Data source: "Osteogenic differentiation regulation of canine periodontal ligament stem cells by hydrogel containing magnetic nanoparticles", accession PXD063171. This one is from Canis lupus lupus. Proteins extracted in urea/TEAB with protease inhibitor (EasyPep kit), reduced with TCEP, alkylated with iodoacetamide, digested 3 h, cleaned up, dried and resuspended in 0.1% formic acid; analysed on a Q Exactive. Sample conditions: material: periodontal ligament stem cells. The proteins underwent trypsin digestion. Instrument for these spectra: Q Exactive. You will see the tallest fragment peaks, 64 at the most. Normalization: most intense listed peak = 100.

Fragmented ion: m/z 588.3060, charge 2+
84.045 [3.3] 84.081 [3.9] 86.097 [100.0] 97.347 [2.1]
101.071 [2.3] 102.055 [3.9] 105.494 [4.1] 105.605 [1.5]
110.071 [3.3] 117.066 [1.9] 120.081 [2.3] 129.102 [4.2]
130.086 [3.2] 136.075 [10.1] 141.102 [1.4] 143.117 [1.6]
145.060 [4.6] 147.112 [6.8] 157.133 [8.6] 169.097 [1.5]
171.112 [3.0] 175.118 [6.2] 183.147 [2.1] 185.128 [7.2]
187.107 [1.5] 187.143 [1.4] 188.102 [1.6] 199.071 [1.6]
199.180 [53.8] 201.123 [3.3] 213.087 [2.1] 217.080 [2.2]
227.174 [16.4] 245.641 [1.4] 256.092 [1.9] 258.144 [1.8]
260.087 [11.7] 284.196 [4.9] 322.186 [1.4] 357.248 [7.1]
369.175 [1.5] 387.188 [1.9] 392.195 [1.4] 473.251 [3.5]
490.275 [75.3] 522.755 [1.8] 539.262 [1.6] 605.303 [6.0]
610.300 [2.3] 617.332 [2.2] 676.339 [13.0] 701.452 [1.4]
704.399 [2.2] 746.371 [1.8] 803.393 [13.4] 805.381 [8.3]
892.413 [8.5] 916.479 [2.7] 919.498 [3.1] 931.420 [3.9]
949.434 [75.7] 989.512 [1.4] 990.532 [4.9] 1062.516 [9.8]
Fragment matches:
y1: 175.118
y2: 322.186
y4: 490.275
y5: 605.303
y6: 676.339
y7: 805.381
y8: 892.413
y9: 949.434
y10: 1062.516
b2: 227.174
b3: 284.196
y4-NH3: 473.251
y9-H2O: 931.420
y10-H2O 2+: 522.755
a2: 199.180
int. GS-CO: 117.066
int. PA-CO: 141.102
int. LG-CO: 143.117
int. GS: 145.060
int. PA: 169.097
int. LG: 171.112
int. SE-H2O: 199.071
int. DP: 213.087
int. SE: 217.080
int. LGS: 258.144
int. LGSE: 387.188
Imm-E-H2O: 84.045
Imm-L/I: 86.097
Imm-E: 102.055
Imm-F: 120.081
Hits:
1) ILGSEADPAFR	0.99
Chemical formula: C52H82N14O17
Calculated monoisotopic mass: 1174.5982 Da
Precursor mass error: -0.7 ppm
Matched intensity: 77%
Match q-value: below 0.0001
Neutral mass: 1174.597 Da
Residues the ladder does not order: P8-A9